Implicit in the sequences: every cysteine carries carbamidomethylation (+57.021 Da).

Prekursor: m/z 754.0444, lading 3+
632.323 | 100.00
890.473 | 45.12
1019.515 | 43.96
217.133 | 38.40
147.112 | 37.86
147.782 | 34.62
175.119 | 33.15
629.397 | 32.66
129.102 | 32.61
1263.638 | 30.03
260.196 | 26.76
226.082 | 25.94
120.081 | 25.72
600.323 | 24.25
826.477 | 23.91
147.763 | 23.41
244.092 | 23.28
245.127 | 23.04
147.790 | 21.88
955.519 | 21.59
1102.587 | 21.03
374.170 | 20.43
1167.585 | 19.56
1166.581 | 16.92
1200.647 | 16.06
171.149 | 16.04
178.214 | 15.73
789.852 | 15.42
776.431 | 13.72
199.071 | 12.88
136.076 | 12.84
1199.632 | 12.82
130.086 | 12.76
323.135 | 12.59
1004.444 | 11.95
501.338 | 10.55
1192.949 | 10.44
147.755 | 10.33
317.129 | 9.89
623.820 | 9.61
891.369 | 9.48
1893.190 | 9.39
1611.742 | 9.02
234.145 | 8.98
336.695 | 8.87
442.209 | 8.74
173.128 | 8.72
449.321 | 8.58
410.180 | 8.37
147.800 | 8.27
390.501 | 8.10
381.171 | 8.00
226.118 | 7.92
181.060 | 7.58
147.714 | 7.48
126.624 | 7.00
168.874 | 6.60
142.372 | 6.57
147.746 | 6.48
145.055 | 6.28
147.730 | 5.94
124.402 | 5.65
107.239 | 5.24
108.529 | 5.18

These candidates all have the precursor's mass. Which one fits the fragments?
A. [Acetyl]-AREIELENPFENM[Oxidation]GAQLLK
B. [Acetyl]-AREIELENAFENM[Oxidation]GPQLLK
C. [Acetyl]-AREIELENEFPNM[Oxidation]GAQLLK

A.

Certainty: 0.99
Annotation: Imm-F at 120.08, y(1)-H2O at 129.10, y(1)-NH3 at 130.09, y(1) at 147.11, y(2) at 260.20, internal PFE at 374.17, y(4) at 501.34, y(11)-CH4SO++ at 600.32, y(6) at 629.40, y(11)++ at 632.32, y(7) at 776.43, y(8)-CH4SO at 826.48, y(8) at 890.47, y(9)-CH4SO at 955.52, y(9) at 1019.52, y(10)-CH4SO at 1102.59, y(10) at 1166.58, y(10) M+1 at 1167.59, y(11)-CH4SO at 1199.63, y(11)-CH4SO M+1 at 1200.65, y(11) at 1263.64